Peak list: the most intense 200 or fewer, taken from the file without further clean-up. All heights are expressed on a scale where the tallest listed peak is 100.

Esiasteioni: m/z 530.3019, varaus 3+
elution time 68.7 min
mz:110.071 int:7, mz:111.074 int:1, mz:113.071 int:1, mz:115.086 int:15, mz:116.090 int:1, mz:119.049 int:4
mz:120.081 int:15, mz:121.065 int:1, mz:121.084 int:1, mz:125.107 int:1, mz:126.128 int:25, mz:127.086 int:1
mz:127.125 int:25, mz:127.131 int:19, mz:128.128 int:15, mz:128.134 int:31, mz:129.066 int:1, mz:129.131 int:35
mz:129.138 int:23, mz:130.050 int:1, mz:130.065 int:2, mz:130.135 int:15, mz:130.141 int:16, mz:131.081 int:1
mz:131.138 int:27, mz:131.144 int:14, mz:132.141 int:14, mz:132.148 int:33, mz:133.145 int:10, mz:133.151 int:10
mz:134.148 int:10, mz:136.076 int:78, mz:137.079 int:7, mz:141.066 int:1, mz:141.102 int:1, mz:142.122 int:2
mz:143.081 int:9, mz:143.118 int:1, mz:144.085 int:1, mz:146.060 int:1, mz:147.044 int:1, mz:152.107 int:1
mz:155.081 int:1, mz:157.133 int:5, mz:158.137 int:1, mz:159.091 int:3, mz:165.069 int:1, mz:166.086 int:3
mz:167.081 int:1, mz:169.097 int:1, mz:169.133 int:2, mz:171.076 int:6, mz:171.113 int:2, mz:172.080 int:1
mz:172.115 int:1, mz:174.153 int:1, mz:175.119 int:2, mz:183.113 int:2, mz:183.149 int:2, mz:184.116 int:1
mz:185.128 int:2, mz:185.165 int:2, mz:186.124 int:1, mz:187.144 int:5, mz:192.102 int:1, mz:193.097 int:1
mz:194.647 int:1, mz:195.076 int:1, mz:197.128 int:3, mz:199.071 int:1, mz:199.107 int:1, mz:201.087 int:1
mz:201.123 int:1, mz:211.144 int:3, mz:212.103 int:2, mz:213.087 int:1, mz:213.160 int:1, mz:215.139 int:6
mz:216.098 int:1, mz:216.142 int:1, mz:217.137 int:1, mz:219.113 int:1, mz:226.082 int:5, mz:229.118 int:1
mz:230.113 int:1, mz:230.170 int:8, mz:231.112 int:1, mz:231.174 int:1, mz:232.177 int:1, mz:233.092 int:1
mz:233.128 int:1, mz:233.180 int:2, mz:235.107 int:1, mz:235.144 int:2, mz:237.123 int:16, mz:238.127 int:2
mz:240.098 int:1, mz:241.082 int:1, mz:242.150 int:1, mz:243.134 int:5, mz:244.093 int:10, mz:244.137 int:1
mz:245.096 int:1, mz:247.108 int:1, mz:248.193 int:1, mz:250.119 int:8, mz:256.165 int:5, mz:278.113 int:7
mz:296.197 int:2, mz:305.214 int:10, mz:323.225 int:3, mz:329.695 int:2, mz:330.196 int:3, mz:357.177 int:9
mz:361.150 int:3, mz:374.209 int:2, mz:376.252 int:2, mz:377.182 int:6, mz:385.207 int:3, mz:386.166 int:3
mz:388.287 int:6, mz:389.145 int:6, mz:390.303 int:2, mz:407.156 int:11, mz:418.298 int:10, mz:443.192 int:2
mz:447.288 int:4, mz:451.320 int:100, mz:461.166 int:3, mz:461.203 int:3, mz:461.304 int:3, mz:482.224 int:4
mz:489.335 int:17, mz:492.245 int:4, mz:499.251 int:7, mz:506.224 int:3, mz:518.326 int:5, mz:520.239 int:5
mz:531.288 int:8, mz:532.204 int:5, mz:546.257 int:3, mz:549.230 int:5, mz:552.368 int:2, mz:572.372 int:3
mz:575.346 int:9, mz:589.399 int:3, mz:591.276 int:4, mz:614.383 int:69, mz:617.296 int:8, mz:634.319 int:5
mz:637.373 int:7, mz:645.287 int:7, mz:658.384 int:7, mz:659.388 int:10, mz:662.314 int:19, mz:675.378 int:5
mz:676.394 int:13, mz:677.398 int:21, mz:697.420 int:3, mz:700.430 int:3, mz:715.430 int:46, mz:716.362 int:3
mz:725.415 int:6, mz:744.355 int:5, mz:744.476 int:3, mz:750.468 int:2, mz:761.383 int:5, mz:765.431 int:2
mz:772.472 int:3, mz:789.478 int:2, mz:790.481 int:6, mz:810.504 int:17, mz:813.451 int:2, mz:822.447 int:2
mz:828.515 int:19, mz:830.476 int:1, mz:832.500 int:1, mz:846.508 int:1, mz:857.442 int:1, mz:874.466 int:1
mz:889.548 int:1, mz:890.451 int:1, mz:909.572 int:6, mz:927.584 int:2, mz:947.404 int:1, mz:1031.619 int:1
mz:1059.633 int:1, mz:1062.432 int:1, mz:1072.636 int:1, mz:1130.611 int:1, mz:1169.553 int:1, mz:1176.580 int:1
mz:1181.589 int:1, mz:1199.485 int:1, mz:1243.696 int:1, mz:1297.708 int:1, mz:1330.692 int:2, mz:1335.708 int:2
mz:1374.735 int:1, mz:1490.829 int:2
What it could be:
1) AAIENYVLTYK[+304.2071] [confident, 99%]
Modifications: a TMTpro tag on K11 | Elemental formula: C68[13C]7H118N14[15N]2O21 | Calculated mass: 1587.8833 Da | Share of listed intensity explained: 70% | Taxon: Rattus norvegicus | Observed mass: 1587.884 Da | Order not fixed by the main ion series: none
Assignments: 115.086 [a2], 116.090 [a2 13C], 126.128 [reporter], 127.125 [reporter], 127.131 [reporter], 128.128 [reporter], 128.134 [reporter], 129.131 [reporter], 129.138 [reporter], 130.135 [reporter], 130.141 [reporter], 131.138 [reporter], 131.144 [reporter], 132.141 [reporter], 132.148 [reporter], 133.145 [reporter], 133.151 [reporter], 134.148 [reporter], 136.076 [imm Y], 137.079 [imm Y 13C], 143.081 [b2], 144.085 [b2 13C], 157.133 [internal AI-CO], 158.137 [internal AI-CO 13C], 185.128 [internal AI], 185.165 [internal VL-CO], 187.144 [internal LT-CO], 197.128 [internal LT-H2O], 213.160 [internal VL], 215.139 [internal LT], 216.098 [internal EN-CO], 216.142 [internal LT 13C], 226.082 [internal EN-H2O], 243.134 [internal IE], 244.093 [internal EN], 244.137 [internal IE 13C], 245.096 [internal EN 13C], 250.119 [internal NY-CO], 256.165 [b3], 278.113 [internal NY], 305.214 [tag ion], 357.177 [internal IEN], 377.182 [internal NYV], 385.207 [b4], 389.145 [internal ENY-H2O], 407.156 [internal ENY], 451.320 [y1], 482.224 [b5-NH3], 499.251 [b5], 506.224 [internal ENYV], 520.239 [internal IENY], 614.383 [y2], 634.319 [a6], 645.287 [b6-NH3], 662.314 [b6], 697.420 [y3-H2O], 715.430 [y3], 744.355 [b7-NH3], 761.383 [b7], 810.504 [y4-H2O], 828.515 [y4], 857.442 [b8-NH3], 874.466 [b8], 909.572 [y5-H2O], 927.584 [y5], 1072.636 [y6-H2O]

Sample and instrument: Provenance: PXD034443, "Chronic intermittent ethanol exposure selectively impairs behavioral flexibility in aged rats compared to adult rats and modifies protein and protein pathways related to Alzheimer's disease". Species sampled: Rattus norvegicus. Recorded for this sample: material: hippocampus; time: young adult (8 weeks old at start); tmt mix: ethanol gavage and water gavage rats; fraction: 24. The protein sample was treated with trypsin for digestion. The mass spectrometer used for acquisition was Q Exactive HF.